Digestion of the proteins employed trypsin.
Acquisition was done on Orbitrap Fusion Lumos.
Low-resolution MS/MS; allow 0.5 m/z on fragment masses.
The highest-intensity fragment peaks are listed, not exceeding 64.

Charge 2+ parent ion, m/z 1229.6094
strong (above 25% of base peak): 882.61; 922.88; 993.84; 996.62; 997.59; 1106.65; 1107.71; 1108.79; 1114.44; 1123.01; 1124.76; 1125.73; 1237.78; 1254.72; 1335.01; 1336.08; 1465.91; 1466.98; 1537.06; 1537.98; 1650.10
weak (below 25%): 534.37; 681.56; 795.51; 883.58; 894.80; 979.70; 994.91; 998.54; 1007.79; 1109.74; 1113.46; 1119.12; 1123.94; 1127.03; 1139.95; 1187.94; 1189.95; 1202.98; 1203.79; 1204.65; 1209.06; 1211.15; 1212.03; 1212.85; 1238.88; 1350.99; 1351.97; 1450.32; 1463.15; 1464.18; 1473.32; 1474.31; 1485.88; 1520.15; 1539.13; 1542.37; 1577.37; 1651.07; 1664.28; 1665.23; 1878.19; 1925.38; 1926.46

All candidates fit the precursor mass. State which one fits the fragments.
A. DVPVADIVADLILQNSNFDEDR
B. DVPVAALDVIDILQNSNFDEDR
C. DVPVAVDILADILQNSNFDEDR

Selected: C, DVPVAVDILADILQNSNFDEDR. Per candidate, the matched b and y ions number 16 for A, 16 for B and 20 for C.

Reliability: confident, 99%
What each peak is: y4 (534.37) | y5 (681.56) | y6 (795.51) | y7 (882.61) | y7 13C (883.58) | a9 (894.80) | b9 (922.88) | y8-NH3 (979.70) | b10 (993.84) | b10 13C (994.91) | y8 (996.62) | y8 13C (997.59) | y9-H2O (1106.65) | y9-NH3 (1107.71) | b11 (1108.79) | b11 13C (1109.74) | y20++ (1123.01) | y9 (1124.76) | y9 13C (1125.73) | y10 (1237.78) | y10 13C (1238.88) | b13 (1335.01) | b13 13C (1336.08) | y11 (1350.99) | b14 (1463.15) | b14 13C (1464.18) | y12 (1465.91) | y12 13C (1466.98) | y13 (1537.06) | y13 13C (1537.98) | y14 (1650.10) | y14 13C (1651.07) | y16 (1878.19) | b18 (1925.38) | b18 13C (1926.46)